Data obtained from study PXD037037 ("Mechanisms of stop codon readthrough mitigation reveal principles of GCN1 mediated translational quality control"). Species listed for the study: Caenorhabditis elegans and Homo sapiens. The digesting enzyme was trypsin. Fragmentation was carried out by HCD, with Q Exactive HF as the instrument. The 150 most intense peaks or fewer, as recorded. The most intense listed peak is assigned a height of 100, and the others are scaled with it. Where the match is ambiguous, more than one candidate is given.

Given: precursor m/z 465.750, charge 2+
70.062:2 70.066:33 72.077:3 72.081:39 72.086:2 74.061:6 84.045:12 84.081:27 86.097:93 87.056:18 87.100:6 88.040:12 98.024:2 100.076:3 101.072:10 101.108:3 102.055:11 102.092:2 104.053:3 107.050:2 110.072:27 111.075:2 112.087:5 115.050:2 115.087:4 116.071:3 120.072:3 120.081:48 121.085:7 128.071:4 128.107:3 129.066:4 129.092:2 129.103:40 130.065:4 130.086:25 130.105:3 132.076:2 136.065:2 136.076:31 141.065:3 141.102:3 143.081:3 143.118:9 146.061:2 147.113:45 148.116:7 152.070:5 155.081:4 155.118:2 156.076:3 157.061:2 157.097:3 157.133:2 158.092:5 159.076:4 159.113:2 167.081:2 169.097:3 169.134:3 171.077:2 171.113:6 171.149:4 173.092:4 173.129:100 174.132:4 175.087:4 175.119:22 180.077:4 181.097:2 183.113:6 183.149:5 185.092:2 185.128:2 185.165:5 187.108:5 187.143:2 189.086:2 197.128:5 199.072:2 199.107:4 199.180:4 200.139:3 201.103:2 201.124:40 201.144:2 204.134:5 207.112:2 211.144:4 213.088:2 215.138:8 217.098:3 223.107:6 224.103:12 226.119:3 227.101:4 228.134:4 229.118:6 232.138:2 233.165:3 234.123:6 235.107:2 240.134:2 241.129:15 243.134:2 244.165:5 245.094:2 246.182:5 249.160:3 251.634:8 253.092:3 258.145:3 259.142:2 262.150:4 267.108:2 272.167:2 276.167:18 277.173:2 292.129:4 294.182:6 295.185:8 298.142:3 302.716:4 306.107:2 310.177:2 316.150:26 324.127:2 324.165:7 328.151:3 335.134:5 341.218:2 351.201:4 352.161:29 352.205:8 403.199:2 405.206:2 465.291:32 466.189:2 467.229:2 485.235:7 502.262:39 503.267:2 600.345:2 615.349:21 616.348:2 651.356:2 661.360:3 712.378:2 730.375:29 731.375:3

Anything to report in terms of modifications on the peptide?
None to report.

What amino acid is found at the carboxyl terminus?
R, that is, arginine.

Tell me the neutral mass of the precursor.
Applying (m/z − 1.00728) × 2 yields 929.485 Da.

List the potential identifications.
1. SLDLPETR 95%

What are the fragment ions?
173.129 [a2], 86.097 [Imm-L/I], 201.124 [b2], 502.262 [y4], 70.066 [Imm-P], 730.375 [y6], 316.150 [b3], 175.119 [y1], 615.349 [y5], 276.167 [y2], 84.045 [Imm-E-H2O], 88.040 [Imm-D], 102.055 [Imm-E], 251.634 [y4^2], 485.235 [y4-NH3], 87.100 [Imm-L/I isotope], 74.061 [Imm-T], 183.113 [b2-H2O], 112.087 [Imm-R-NH3], 158.092 [y1-NH3], 174.132 [a2 isotope], 731.375 [y6 isotope], 328.151 [internal PET], 298.142 [b3-H2O], 503.267 [y4 isotope], 259.142 [y2-NH3], 616.348 [y5 isotope], 405.206 [y3], 277.173 [y2 isotope]

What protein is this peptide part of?
Uncharacterized helicase C28H8.3 (C28H8.3, Q09475, Caenorhabditis elegans), residues 659 to 666.

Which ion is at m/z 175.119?
You are looking at y1 at m/z 175.119, which corresponds to the last residue (R), charge 1+.

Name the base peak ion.
m/z 173.129 is assigned as a2, that is, the first 2 residues (SL), charge 1+, minus CO.